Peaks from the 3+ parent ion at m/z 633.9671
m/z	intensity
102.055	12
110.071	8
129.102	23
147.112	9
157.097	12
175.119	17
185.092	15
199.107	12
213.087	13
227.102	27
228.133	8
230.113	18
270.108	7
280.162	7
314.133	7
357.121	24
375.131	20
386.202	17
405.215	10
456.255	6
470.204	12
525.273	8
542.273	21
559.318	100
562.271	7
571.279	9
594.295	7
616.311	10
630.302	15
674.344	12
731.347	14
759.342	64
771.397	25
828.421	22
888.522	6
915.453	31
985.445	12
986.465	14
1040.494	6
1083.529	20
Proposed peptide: LRDAC[Propionamide]EPESGPDPSTVR - favoured
Observed mass: 1898.879 Da
Peak labels: y1 +R (175.119) | y5 (559.318) | y5^2 (280.162) | y6 +D (674.344) | y7 +P (771.397) | y7^2 (386.202) | y8 +G (828.421) | y9 +S (915.453) | y11^2 +PE (571.279) | b4 (456.255) | b5 +C[Propionamide] (630.302) | b6 +E (759.342) | b8 +PE (985.445) | y11-H2O^2 (562.271) | a6 (731.347) | internal-PS-CO (157.097) | internal-PS (185.092) | internal-EP-CO (199.107) | internal-PD (213.087) | internal-EP (227.102) | internal-GPD (270.108) | internal-PES (314.133) | internal-AC[Propionamide]E-H2O (357.121) | internal-AC[Propionamide]E (375.131) | immonium E (102.055)

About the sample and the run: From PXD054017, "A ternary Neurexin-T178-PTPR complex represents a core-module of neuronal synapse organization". Species listed for the study: Mus musculus and Rattus norvegicus. Recorded for this sample: material: brain membrane fraction; treatment: none (input membranes); method: Q Exactive HF-X, HCD top25. Digestion protease: trypsin. Fragmentation = HCD.